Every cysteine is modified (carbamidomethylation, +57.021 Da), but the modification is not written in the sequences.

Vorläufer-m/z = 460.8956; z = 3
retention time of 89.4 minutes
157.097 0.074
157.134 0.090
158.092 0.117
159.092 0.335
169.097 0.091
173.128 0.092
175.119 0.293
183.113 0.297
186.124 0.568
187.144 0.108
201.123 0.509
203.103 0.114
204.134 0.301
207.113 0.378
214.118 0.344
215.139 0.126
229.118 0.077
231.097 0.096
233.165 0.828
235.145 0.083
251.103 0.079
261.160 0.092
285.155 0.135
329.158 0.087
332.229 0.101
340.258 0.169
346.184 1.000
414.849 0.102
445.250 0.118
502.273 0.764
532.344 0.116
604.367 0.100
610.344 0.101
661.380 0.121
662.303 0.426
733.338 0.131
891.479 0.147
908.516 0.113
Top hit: NVALSYACGVGGGR (confidence 0.99)
Mods: only the fixed ones
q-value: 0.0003
From protein: Ketol-acid reductoisomerase (NADP(+)) (ilvC, Q9HVA2)
Position in protein: 162-175
Organism: Pseudomonas aeruginosa
Observed mass: 1379.665 Da
Interpreted peaks: y4 (346.184); y6 (502.273); a2 (186.124); internal LS (201.123); y7 (662.303); b2 (214.118); internal LS-H2O (183.113); y1 (175.119); b3 (285.155); y8 (733.338); y5 (445.250); y1-NH3 (158.092); internal LS-CO (173.128); y4-NH3 (329.158); internal SY (251.103); internal GV (157.097)

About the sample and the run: The sample under study is from Pseudomonas aeruginosa PAO1. Conditions of this sample: material: cells; medium: M9 minimal medium; time: 16 h (mid-log phase). The protease here was trypsin. Analysis was carried out on Q Exactive.